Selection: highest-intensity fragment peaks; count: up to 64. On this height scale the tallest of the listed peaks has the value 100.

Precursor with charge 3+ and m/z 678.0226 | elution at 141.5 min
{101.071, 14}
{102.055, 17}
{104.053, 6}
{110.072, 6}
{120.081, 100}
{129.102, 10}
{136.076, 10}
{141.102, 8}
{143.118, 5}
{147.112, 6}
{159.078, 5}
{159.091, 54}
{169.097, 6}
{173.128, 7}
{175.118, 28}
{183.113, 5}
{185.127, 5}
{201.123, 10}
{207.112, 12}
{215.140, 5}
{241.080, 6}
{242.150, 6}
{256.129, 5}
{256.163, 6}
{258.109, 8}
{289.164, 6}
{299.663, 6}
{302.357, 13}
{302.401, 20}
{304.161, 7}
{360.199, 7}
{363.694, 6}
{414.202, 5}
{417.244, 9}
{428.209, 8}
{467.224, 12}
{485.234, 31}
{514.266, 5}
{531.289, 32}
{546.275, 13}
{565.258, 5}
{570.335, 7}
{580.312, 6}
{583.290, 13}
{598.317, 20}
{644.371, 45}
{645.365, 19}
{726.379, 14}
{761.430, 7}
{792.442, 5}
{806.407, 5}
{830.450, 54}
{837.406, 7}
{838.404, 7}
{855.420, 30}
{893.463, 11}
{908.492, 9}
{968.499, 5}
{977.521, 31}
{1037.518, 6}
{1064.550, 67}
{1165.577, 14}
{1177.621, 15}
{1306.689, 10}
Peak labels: y1 = 175.118, y2 = 304.161, y3 = 417.244, y4 = 531.289, y5 = 644.371, y6 = 830.450, y7 = 977.521, y8 = 1064.550, y9 = 1177.621, y10 = 1306.689, b2 = 169.097, b3 = 256.129, b5 = 414.202, b6 = 485.234, b7 = 598.317, b8 = 726.379, b9 = 855.420, b10 = 968.499, y4-NH3 = 514.266, b6-H2O = 467.224, b7-H2O = 580.312, b9-H2O = 837.406, b11-H2O = 1037.518, a2 = 141.102, int(AS) = 159.078, int(IS-CO) = 173.128, int(IS-H2O) = 183.113, int(AL) = 185.127, int(IS) = 201.123, int(LQ) = 242.150, int(QE) = 258.109, immonium Q = 101.071, immonium E = 102.055, immonium F = 120.081, immonium W = 159.091, y5 isotope = 645.365, b9-H2O isotope = 838.404
Peptide: PASGTALQEISFWLNLER (0.99)
PTMs: none; Elemental formula: C92H142N24O28; Calculated mass: 2031.0425 Da; Mass error: +1.7 ppm; Explained intensity: 76%; Specificity: one end was not made by the enzyme

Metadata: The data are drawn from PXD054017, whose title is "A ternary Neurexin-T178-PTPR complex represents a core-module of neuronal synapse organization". The study's record names Mus musculus and Rattus norvegicus. Sample conditions: material: brain membrane fraction; treatment: none (input membranes); method: Q Exactive HF-X, HCD top25. The proteins were cleaved with trypsin. Fragmentation was carried out by HCD.